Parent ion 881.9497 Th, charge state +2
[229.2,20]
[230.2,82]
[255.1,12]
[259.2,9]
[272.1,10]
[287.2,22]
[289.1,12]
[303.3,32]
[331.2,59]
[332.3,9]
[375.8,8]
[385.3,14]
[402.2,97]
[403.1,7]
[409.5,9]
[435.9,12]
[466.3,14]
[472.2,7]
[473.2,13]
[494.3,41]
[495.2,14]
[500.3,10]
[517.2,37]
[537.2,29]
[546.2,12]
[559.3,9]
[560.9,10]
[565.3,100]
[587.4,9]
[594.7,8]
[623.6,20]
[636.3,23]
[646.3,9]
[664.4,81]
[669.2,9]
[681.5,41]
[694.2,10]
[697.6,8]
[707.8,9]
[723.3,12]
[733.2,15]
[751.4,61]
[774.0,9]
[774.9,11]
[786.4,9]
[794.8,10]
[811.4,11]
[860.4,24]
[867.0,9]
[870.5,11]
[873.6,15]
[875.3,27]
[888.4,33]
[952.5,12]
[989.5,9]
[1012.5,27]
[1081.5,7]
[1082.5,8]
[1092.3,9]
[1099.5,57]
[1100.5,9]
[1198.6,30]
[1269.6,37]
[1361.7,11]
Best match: (tmt)-TYAVSHTQEDLNR
Probability correct: 0.99
Chemical formula: C72[13C]4H120N21[15N]O26 | Monoisotopic mass: 1761.8849 Da | Precursor error: -0.0 ppm | Explained intensity: 68% | Source protein: UDP-glucuronosyltransferase 1A7 (Ugt1a7, Q6ZQM8) | Species: Mus musculus | Residues whose order the peaks leave open: N12-R13
Matched peaks:
[229.2,20] <?>
[230.2,82] <?>
[255.1,12] <?>
[259.2,9] <?>
[272.1,10] <y2-17>
[287.2,22] <?>
[289.1,12] <y2>
[303.3,32] <a1>
[331.2,59] <b1>
[332.3,9] <?>
[375.8,8] <?>
[385.3,14] <y3-17>
[402.2,97] <y3>
[403.1,7] <y3+i>
[409.5,9] <?>
[435.9,12] <?>
[466.3,14] <a2>
[472.2,7] <?>
[473.2,13] <?>
[494.3,41] <b2>
[495.2,14] <b2+i>
[500.3,10] <?>
[517.2,37] <y4>
[537.2,29] <a3>
[546.2,12] <?>
[559.3,9] <b8^2>
[560.9,10] <?>
[565.3,100] <b3>
[587.4,9] <?>
[594.7,8] <?>
[623.6,20] <?>
[636.3,23] <a4>
[646.3,9] <y5>
[664.4,81] <b4>
[669.2,9] <?>
[681.5,41] <b10^2>
[694.2,10] <?>
[697.6,8] <?>
[707.8,9] <?>
[723.3,12] <a5>
[733.2,15] <?>
[751.4,61] <b5>
[774.0,9] <?>
[774.9,11] <?>
[786.4,9] <?>
[794.8,10] <?>
[811.4,11] <?>
[860.4,24] <?>
[867.0,9] <?>
[870.5,11] <b6-18>
[873.6,15] <?>
[875.3,27] <y7>
[888.4,33] <b6>
[952.5,12] <?>
[989.5,9] <b7>
[1012.5,27] <y8>
[1081.5,7] <y9-18>
[1082.5,8] <y9-17>
[1092.3,9] <?>
[1099.5,57] <y9>
[1100.5,9] <?>
[1198.6,30] <y10>
[1269.6,37] <y11>
[1361.7,11] <b10>

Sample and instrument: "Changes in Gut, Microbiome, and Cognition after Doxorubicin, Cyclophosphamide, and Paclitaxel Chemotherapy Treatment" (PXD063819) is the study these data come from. organism=Mus musculus. Protein digestion was performed with trypsin. MS used: Orbitrap Eclipse. The fragment scans are low resolution (about ±0.5 m/z).